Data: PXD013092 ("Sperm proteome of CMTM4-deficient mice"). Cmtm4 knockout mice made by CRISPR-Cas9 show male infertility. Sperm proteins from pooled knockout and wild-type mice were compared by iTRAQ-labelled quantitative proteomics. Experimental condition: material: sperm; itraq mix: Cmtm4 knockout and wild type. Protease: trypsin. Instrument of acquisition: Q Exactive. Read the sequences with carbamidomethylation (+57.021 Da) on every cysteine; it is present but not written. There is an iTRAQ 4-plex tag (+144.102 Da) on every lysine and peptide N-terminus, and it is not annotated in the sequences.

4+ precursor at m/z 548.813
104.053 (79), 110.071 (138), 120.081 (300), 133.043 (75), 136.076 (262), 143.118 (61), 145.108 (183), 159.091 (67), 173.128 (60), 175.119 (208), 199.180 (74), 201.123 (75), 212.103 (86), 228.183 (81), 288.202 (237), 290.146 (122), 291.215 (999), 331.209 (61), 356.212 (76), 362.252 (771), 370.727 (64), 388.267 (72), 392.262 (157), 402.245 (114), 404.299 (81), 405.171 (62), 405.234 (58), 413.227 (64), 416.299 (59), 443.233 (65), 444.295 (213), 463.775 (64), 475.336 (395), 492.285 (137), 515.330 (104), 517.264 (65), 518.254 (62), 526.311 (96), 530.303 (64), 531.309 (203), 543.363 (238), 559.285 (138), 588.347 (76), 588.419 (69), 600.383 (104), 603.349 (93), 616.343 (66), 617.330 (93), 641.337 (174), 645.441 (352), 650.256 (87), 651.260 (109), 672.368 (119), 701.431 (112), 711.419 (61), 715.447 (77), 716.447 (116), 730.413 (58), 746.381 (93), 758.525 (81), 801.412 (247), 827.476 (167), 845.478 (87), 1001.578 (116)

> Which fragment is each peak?
291.215 is y1; 362.252 is y2; 475.336 is y3; 645.441 is y5; 543.363 is b4; 444.295 is b3; 145.108 is cleaved tag; 827.476 is b8-H2O; 1001.578 is b10; 701.431 is b6; 600.383 is b5; 845.478 is b8; 758.525 is y6; 104.053 is immonium M; 201.123 is internal SI; 133.043 is immonium C(cam); 588.419 is y4; 331.209 is b2; 173.128 is internal SI-CO; 416.299 is a3

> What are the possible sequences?
VSIVGTGSVGMACAIGIIAK
Probability: 0.99

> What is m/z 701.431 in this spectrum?
The signal at m/z 701.431 corresponds to b6, namely the first 6 residues (VSIVGT), charge 1+.

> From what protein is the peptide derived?
L-lactate dehydrogenase (Ldhal6b, Q8BVP2), residues 73 to 92.

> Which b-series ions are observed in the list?
b2, b3, b4, b5, b6, b8 and b10.